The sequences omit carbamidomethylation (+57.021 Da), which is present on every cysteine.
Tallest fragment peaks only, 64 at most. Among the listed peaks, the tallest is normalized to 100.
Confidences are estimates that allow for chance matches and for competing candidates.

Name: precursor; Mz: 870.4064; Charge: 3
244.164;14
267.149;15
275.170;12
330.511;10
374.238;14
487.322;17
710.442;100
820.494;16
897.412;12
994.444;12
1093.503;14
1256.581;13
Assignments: {"y5(2+)": 244.164, "a2": 267.149, "y3": 275.170, "y4": 374.238, "y5": 487.322, "y8": 820.494, "b8": 994.444, "b9": 1093.503, "b10": 1256.581}
Top hit: FFTFDHQAVYECDEGYILVGAK
Assignment confidence: good
Not ruled out: none found
Monoisotopic mass: 2608.1944 Da | Precursor error: +1.1 ppm | Matched intensity: 51% | Backbone bonds with an ion: 7 of 21 | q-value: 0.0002 | Precursor neutral mass: 2608.197 Da | Order taken from the database: F1-A8, E11-E14, G15-I17, G20-K22

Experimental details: Proteolytic enzyme: trypsin.